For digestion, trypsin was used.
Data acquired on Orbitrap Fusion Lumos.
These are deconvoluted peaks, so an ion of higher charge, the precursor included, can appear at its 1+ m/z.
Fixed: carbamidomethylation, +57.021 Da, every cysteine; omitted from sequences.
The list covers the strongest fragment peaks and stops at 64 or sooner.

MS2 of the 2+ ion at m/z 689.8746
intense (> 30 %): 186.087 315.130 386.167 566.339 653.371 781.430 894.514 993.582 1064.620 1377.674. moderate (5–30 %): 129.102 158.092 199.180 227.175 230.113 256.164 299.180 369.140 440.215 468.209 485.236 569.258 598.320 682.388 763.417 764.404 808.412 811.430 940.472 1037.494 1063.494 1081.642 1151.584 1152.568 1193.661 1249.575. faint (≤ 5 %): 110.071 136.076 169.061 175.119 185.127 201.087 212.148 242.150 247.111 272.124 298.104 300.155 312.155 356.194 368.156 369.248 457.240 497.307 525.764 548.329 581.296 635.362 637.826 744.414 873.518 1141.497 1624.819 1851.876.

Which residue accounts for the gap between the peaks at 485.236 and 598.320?
It works out to 113.084, which fits leucine or isoleucine (L/I) (residue mass 113.084).

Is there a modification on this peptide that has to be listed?
Yes - a heavy SILAC label on K14.

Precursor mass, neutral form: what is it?
Neutral mass = 2 × (m/z − 1.00728) = 1377.735 Da.

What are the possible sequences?
NAEAVLQSPGLSGK[Label:13C(6)15N(2)]
Probability correct: 99%

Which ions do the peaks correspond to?
a(2) 158.092, b(2)-NH3 169.061, b(2) 186.087, internal AE 201.087, y(2) 212.148, internal LQ 242.150, internal AEA 272.124, b(3)-NH3 298.104, y(3) 299.180, internal EAV 300.155, b(3) 315.130, b(4)-H2O 368.156, b(4)-NH3 369.140, b(4) 386.167, a(5) 457.240, b(5)-NH3 468.209, b(5) 485.236, y(6)-H2O 548.329, y(6) 566.339, b(6)-NH3 581.296, b(6) 598.320, y(7)-H2O 635.362, y(7) 653.371, y(8)-H2O 763.417, y(8)-NH3 764.404, y(8) 781.430, y(9) 894.514, y(10) 993.582, y(11) 1064.620, y(12) 1193.661

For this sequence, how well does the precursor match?
The mass error is +0.2 ppm, as the calculated m/z is 689.8744.

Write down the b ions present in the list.
b2, b3, b4, b5 and b6.

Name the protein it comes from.
Protein flightless-1 homolog (FLII, Q13045), residues 849 to 862.

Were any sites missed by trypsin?
Count: 0.